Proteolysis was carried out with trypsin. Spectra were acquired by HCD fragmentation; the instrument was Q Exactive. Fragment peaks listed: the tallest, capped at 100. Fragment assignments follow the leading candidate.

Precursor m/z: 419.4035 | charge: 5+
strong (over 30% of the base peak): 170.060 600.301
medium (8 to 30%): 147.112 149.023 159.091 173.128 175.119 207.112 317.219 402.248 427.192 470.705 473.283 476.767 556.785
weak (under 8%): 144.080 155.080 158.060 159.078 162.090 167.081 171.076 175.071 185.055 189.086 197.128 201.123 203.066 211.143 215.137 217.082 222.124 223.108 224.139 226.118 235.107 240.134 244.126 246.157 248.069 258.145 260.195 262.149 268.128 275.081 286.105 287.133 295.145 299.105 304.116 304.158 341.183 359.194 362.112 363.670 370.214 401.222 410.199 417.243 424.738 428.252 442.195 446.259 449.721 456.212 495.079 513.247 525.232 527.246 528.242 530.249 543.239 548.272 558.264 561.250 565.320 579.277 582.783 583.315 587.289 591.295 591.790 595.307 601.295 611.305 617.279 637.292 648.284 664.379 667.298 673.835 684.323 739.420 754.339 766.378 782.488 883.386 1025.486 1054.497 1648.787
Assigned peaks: y1 +K 147.112; y2 +L 260.195; y3 +G 317.219; y4 +E 446.259; y5 +H 583.315; y6 +R 739.420; y6++ 370.214; y8++ +NV 476.767; y9++ +C[Carbamidomethyl] 556.785; y10++ +S 600.301; y11++ +F 673.835; y4-H2O 428.252; y9-NH3++ 548.272; y10-H2O++ 591.295; y10-NH3++ 591.790; b3-NH3 427.192; b4-NH3 528.242; int(TDS-H2O) 286.105; int(TDS) 304.116; int(EKT-H2O) 341.183; int(EKT) 359.194; int(SC[Carbamidomethyl]N) 362.112; int(C[Carbamidomethyl]NVR) 530.249; immonium W 159.091
Interpretation: WEKTDSFSC[Carbamidomethyl]NVRHEGLK (99%)
Modified residues: carbamidomethylation on C9 | Chemical formula: C90H137N27O29S | Mass error: +0.7 ppm | Intensity explained: 30% | Measured neutral mass: 2091.981 Da | Order not fixed by the main ion series: W1-S6, N10-V11